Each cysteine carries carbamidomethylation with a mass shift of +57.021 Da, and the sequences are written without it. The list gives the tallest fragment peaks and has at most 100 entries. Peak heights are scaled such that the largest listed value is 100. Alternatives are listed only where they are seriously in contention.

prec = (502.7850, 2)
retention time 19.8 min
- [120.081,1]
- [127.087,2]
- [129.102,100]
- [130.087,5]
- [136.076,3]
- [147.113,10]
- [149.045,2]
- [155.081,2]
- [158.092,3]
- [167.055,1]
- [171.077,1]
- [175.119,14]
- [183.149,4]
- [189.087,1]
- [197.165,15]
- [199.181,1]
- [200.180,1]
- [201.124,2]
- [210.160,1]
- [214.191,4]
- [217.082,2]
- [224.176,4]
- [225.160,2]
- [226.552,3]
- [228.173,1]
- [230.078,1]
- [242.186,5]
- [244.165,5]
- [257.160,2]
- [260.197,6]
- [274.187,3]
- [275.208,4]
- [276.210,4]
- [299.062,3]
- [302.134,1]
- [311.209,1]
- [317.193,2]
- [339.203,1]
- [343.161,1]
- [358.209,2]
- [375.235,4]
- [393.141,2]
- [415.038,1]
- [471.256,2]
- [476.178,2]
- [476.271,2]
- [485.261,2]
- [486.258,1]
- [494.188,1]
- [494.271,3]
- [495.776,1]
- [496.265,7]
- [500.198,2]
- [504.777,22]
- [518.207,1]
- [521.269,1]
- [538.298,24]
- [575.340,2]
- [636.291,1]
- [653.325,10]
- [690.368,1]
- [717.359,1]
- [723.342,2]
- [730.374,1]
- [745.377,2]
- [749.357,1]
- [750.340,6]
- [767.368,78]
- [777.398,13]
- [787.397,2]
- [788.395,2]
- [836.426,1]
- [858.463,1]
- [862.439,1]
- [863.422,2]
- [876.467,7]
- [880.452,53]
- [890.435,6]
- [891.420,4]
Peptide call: KVSDVSELK
Reliability: 0.90
Calculated monoisotopic mass: 1003.5550 Da
Matched intensity: 32%
Neutral mass: 1003.555 Da
Fragment assignments:
147.113 y1
260.197 y2
476.271 y4
575.340 y5
690.368 y6
777.398 y7
876.467 y8
228.173 b2
745.377 b7
858.463 b8
129.102 y1-H2O
130.087 y1-NH3
242.186 y2-H2O
210.160 b2-H2O
494.271 precursor-NH3(2+)

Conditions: The sample originates from Fervidobacterium pennivorans DSM 9078. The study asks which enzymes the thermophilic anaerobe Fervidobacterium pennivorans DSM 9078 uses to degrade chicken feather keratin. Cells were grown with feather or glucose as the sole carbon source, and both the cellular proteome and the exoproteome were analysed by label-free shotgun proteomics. Enzyme: trypsin. The measurements were made on Orbitrap Exploris 480.